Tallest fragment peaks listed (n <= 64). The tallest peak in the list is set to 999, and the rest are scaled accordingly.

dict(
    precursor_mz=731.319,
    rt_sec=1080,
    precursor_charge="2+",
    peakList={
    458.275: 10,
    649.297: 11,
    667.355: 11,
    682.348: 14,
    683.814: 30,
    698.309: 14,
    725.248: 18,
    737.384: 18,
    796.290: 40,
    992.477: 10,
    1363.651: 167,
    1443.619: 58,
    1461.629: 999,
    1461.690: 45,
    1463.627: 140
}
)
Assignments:
737.384: y7
725.248: b6
796.290: b7
992.477: y10-H3PO4
698.309: b7-H3PO4
1461.629: p
Proposed peptide: KQDS[+79.9663]GEAPFSSTK
ID confidence: strong
PTMs: phosphorylation on S4 | Matched intensity: 69% | Bonds covered: 2 of 12 | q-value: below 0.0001 | From protein: E3 ubiquitin-protein ligase TTC3 (TTC3, P53804) | Protein positions: 1006-1018

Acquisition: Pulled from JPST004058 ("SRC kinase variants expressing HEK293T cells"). This sample is of Homo sapiens origin. The sample: strain: HEK293T; material: cell lysate; extract: TiO2 phosphopeptide enrichment; genotype: GFP only (control). enzyme=trypsin.